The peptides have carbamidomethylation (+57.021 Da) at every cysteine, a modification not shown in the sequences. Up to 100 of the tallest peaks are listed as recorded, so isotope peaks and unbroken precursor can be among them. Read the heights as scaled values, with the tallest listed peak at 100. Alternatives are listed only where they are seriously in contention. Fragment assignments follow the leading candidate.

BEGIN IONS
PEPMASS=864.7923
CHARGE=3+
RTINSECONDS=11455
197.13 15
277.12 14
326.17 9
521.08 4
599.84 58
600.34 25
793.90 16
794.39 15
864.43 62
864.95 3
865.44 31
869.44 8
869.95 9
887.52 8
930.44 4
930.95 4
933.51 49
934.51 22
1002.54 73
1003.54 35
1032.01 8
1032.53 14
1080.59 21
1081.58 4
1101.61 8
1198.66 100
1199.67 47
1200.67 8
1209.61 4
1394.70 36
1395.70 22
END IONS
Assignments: {"197.13": "int(PV)", "277.12": "int(FE)", "599.84": "y12²⁺", "600.34": "y12²⁺ M+1", "887.52": "y9", "933.51": "b9", "934.51": "b9 M+1", "1002.54": "y10", "1003.54": "y10 M+1", "1080.59": "b10", "1081.58": "b10 M+1", "1101.61": "y11", "1198.66": "y12", "1199.67": "y12 M+1", "1200.67": "y12 M+2", "1209.61": "b11", "1394.70": "b13", "1395.70": "b13 M+1"}
Top candidate: LHLVDLNGAFEGQPVN[Deamidated]GEVVTAIAK, probability 85%; else something else, probability 15%
Monoisotopic mass: 2591.3595 Da | Error: -1.7 ppm | Matched intensity: 75% | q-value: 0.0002 | Protein match: 1-(5-phosphoribosyl)-5-[(5-phosphoribosylamino)methylideneamino] imidazole-4-carboxamide isomerase (hisA, Q88R42) | Position in protein: 47-71 | Species: Pseudomonas putida

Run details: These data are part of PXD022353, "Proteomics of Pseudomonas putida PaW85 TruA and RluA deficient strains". This one is from Pseudomonas putida KT2440. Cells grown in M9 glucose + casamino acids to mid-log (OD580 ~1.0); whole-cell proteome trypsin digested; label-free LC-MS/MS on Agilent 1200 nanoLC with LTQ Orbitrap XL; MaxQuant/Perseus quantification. Recorded for this sample: strain: PaW85 (KT2440 isogenic); material: whole cells; genotype: rluA deletion; medium: M9 glucose + casamino acids; time: mid-log phase. The protein sample was treated with trypsin for digestion. The data come from LTQ Orbitrap XL.